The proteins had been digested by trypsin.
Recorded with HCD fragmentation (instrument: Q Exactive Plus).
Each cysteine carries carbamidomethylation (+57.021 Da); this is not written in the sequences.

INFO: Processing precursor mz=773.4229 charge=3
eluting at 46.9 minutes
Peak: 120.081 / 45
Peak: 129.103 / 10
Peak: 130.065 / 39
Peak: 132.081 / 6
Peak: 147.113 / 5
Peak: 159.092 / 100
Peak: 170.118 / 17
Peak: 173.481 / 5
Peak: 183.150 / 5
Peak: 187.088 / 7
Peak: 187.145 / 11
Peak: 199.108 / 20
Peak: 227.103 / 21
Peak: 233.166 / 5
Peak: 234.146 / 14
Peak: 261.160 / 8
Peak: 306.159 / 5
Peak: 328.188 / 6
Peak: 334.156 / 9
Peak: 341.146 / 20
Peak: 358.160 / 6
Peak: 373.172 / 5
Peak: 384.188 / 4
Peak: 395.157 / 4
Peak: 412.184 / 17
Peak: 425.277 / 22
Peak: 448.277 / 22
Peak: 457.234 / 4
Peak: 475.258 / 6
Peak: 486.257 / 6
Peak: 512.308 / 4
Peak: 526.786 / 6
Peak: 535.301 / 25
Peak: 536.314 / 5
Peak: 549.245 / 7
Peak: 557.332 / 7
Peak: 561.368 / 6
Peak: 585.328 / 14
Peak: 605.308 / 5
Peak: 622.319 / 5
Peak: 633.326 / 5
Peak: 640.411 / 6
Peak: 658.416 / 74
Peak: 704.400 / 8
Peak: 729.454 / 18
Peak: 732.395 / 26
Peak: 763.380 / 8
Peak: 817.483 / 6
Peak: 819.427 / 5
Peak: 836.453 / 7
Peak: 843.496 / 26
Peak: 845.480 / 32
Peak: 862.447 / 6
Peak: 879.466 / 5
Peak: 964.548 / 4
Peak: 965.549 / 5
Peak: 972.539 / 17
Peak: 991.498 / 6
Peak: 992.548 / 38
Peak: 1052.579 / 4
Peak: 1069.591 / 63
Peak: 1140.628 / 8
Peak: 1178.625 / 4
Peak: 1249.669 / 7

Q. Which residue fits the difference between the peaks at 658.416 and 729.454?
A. A residue mass of 71.037, that of alanine (A), matches the observed gap of 71.038.

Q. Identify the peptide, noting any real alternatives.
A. KEDLVFIFWAPENAPLK[+86.0368]SK [90%]

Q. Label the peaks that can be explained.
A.
  147.11 y1 +K
  234.15 y2 +S
  448.28 y3 +K[+86.0368]
  561.37 y4 +L
  658.42 y5 +P
  729.45 y6 +A
  843.50 y7 +N
  972.54 y8 +E
  1069.59 y9 +P
  535.30 y9^2+
  1140.63 y10 +A
  373.17 b3 +KED
  187.09 b3^2+
  486.26 b4 +L
  585.33 b5 +V
  732.40 b6 +F
  845.48 b7 +I
  992.55 b8 +F
  1178.63 b9 +W
  1249.67 b10 +A
  129.10 y1-H2O
  640.41 y5-H2O
  526.79 y9-NH3^2+
  964.55 y16-H2O^2+
  557.33 a5
  704.40 a6
  817.48 a7
  199.11 int. PE-CO
  227.10 int. PE
  233.17 int. FI-CO
  261.16 int. FI
  306.16 int. FW-CO
  328.19 int. DLV
  334.16 int. FW
  341.15 int. PEN
  358.16 int. EDL
  412.18 int. APEN
  425.28 int. PLK[+86.0368]
  457.23 int. EDLV
  475.26 int. DLVF
  512.31 int. PLK[+86.0368]S
  622.32 int. PENAPL
  120.08 imm. F
  159.09 imm. W

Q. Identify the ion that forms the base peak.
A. Identity of m/z 159.092: imm. W - the immonium ion of tryptophan.

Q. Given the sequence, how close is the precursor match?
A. From the calculated m/z, 773.4192, an error of +4.8 ppm follows.

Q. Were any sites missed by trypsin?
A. n = 1; after K1.

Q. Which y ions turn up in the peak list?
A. y1, y2, y3, y4, y5, y6, y7, y8, y9 and y10.